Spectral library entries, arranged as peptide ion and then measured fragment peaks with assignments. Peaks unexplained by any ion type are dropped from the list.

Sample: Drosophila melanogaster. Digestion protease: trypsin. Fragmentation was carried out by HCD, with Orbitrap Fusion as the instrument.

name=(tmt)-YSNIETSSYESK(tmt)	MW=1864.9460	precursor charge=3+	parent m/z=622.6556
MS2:
136.08;38 imm(Y), 230.17;55 cleaved tag, 376.28;40 y(1), 393.23;10 b(1), 463.31;81 y(2), 480.27;10 b(2), 566.31;9 a(3), 574.34;19 y(3)-H2O, 592.35;66 y(3), 594.31;100 b(3),
679.40;21 a(4), 707.39;65 b(4), 755.41;30 y(4), 808.44;7 a(5), 836.44;50 b(5), 842.45;17 y(5), 929.48;10 y(6), 937.48;10 b(6), 1093.54;15 b(8)-H2O
Probability correct: 99%

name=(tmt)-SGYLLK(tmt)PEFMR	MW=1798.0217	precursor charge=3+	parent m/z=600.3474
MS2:
120.08;12 imm(F), 136.08;15 imm(Y), 175.12;58 y(1), 230.17;100 cleaved tag, 317.20;12 b(1), 374.17;13 int. PEF, 374.22;12 b(2), 453.23;25 y(3), 509.29;12 a(3), 537.29;34 b(3),
560.86;57 b(6)^2+, 561.36;63 b(6)^2+ M+1, 650.37;36 b(4), 662.30;11 y(5)-NH3, 673.91;29 b(8)^2+, 674.41;44 b(8)^2+ M+1, 679.32;44 y(5), 763.45;20 b(5)
Probability correct: 99%

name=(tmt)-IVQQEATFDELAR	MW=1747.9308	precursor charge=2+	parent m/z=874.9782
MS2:
120.08;6 imm(F), 158.09;6 y(1)-NH3, 175.12;33 y(1), 229.13;9 y(2)-NH3, 230.17;100 cleaved tag, 246.16;5 y(2), 315.26;40 a(1), 343.25;60 b(1), 359.24;17 y(3), 364.15;5 int. TFD,
414.33;6 a(2), 442.32;32 b(2), 488.28;60 y(4), 542.39;5 a(3), 570.38;23 b(3), 603.31;6 y(5), 698.44;15 b(4), 827.48;17 b(5), 851.43;5 y(7), 898.52;13 b(6),
922.46;15 y(8), 999.57;8 b(7), 1051.51;8 y(9), 1179.56;7 y(10), 1180.57;8 y(10) M+1, 1261.66;8 b(9), 1262.67;10 b(9) M+1, 1290.60;7 y(11)-NH3, 1307.62;9 y(11), 1308.62;12 y(11) M+1,
1406.69;18 y(12), 1407.69;25 y(12) M+1
Probability correct: 90%

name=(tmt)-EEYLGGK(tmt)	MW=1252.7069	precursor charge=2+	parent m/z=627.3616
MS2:
136.08;1 imm(Y), 230.17;100 cleaved tag, 331.22;27 a(1), 359.21;45 b(1), 376.28;15 y(1), 433.30;17 y(2), 460.26;20 a(2), 488.26;66 b(2), 490.32;67 y(3), 603.41;31 y(4),
618.36;7 p-H2O^2+, 623.33;15 a(3), 651.32;38 b(3), 736.41;7 a(4), 764.41;20 b(4), 766.47;20 y(5), 821.43;9 b(5), 877.50;2 y(6)-H2O, 878.45;4 b(6), 895.52;11 y(6)
Probability correct: 99%

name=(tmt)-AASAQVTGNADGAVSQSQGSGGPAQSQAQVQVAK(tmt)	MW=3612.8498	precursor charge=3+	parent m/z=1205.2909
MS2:
200.10;7 int. AQ, 216.10;20 int. SQ, 230.17;32 cleaved tag, 297.16;20 int. PAQ, 301.21;16 b(1), 372.24;21 b(2), 376.28;60 y(1), 447.31;90 y(2), 459.28;26 b(3), 502.32;8 a(4),
530.31;37 b(4), 546.38;48 y(3), 630.38;16 a(5), 656.43;8 y(4)-H2O, 657.41;15 y(4)-NH3, 658.37;100 b(5), 674.44;78 y(4), 729.45;12 a(6), 757.44;82 b(6), 773.51;51 y(5),
858.49;42 b(7), 884.54;8 y(6)-NH3, 901.57;30 y(6), 915.51;16 b(8), 972.60;39 y(7), 1029.55;31 b(9), 1100.59;19 b(10), 1100.66;15 y(8), 1187.69;38 y(9), 1215.62;35 b(11),
1272.64;17 b(12), 1315.68;10 a(13), 1315.75;7 y(10), 1343.67;28 b(13), 1442.74;19 b(14), 1483.84;8 y(12)
Probability correct: 99%